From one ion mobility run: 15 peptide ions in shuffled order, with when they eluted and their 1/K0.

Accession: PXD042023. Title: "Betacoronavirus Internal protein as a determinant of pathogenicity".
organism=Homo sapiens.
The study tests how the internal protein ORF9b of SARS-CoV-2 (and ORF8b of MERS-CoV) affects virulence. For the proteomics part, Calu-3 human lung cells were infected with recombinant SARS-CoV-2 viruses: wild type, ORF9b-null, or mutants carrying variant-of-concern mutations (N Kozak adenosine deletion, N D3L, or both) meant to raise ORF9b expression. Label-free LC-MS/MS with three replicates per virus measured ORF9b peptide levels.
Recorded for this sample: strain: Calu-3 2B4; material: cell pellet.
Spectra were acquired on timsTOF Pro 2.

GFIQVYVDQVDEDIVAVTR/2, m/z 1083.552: 55.5 min, 1/K0 1.218
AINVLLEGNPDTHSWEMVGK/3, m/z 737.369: 42.4 min, 1/K0 0.917
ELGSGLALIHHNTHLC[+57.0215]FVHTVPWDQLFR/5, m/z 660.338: 46.8 min, 1/K0 0.915
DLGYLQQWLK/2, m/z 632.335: 49.7 min, 1/K0 0.940
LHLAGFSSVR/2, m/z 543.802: 27.4 min, 1/K0 0.884
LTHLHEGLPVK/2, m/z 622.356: 18.1 min, 1/K0 0.916
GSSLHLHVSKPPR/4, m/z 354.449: 12.5 min, 1/K0 0.712
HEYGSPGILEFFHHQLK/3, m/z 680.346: 39.0 min, 1/K0 0.953
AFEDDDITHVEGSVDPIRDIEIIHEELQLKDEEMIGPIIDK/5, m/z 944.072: 53.6 min, 1/K0 1.083
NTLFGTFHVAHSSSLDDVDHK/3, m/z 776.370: 33.3 min, 1/K0 0.999
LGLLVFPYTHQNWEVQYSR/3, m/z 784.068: 47.1 min, 1/K0 0.921
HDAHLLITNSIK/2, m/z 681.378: 22.8 min, 1/K0 0.988
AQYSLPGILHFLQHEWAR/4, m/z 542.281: 51.5 min, 1/K0 0.842
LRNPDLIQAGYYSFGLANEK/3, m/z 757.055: 42.7 min, 1/K0 0.951
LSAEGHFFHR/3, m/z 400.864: 18.1 min, 1/K0 0.721